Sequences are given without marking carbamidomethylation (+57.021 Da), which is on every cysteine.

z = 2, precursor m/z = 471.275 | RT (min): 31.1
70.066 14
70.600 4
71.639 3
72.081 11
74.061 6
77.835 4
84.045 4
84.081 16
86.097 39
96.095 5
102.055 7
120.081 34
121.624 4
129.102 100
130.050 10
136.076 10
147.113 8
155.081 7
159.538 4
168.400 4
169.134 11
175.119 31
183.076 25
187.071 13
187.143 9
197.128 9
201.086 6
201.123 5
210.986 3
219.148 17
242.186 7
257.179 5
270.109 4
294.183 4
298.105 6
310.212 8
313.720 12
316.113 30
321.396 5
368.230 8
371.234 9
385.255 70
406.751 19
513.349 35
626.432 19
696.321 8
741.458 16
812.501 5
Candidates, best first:
1. [Acetyl]-SADLKPLR, 99%
Chemical formula: C41H72N12O13
Matched intensity: 58%
Residues the ladder does not order: P6-L7
Fragment assignments:
ion	m/z
y_1	175.119
y_3	385.255
y_4	513.349
y_4^2	257.179
y_5	626.432
y_5^2	313.720
y_6	741.458
y_6^2	371.234
y_7	812.501
y_7^2	406.751
b_1	130.050
b_2	201.086
b_3	316.113
y_3-17	368.230
b_2-18	183.076
b_3-18	298.105
a_1	102.055
int(AD)	187.071
int(LK)	242.186
imm P	70.066
imm K-17	84.081
imm L/I	86.097

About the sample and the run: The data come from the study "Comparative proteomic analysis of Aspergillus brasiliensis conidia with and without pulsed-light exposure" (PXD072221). The sample comes from Aspergillus brasiliensis CBS 101740. Sample conditions: strain: CBS 101740; material: conidia; treatment: pulsed light; dose: 1.24 J/cm2. Proteins were cut into peptides with trypsin. Mass spectrometer used: Q Exactive HF.